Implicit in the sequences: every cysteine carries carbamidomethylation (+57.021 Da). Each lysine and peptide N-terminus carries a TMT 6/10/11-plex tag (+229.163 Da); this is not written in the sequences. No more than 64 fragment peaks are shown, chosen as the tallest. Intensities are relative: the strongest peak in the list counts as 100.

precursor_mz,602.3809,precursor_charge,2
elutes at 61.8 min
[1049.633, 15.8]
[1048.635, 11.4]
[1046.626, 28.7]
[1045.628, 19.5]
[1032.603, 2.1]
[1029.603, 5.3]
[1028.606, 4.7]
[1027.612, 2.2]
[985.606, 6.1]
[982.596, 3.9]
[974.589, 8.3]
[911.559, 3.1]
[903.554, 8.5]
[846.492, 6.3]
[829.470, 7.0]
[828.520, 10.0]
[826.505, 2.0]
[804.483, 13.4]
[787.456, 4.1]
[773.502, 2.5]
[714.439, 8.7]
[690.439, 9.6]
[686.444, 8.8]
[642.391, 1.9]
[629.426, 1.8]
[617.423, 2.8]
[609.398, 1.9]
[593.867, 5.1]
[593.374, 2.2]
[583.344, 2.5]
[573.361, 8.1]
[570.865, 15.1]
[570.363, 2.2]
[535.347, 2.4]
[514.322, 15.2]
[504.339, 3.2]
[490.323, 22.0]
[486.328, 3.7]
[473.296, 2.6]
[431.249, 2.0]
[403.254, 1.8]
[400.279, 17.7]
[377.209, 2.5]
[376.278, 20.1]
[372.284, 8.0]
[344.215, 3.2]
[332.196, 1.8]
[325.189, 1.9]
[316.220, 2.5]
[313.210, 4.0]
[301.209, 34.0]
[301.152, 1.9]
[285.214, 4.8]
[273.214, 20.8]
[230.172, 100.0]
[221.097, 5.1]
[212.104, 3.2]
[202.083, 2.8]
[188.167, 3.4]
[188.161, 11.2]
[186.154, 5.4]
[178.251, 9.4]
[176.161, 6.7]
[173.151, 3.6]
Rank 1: AVNSINK - very likely
Mods: only the fixed ones; Molecular formula: C47[13C]8H96N12[15N]2O15; Monoisotopic mass: 1202.7389 Da; Precursor mass error: +7.0 ppm; Intensity explained: 55%; Protein match: HI0933 family protein (Dhaf_3399, B8FPI5); Taxon: Desulfitobacterium hafniense; Neutral mass: 1202.747 Da; Order not shown by the fragments: S4-I5
Explained peaks: 230.172 tag ion, 301.209 b1, 490.323 y2, 273.214 a1, 376.278 y1, 400.279 b2, 514.322 b3, 804.483 y5, 690.439 y4, 686.444 a5, 714.439 b5, 903.554 y6, 372.284 a2, 593.867 prec-NH3++, 787.456 y5-NH3, 486.328 a3, 473.296 y2-NH3, 583.344 b4-H2O, 593.374 prec-H2O++, 301.152 int. VNS

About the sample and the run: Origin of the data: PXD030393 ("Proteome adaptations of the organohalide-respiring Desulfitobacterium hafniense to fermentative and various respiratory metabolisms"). The sample material stems from Desulfitobacterium hafniense DCB-2. The sample: strain: DCB-2; material: cells; extract: OFF-Gel peptide fraction; fraction: 12. The peptides come from proteins digested with trypsin. Spectra were acquired by HCD fragmentation; the instrument was Orbitrap Fusion Lumos.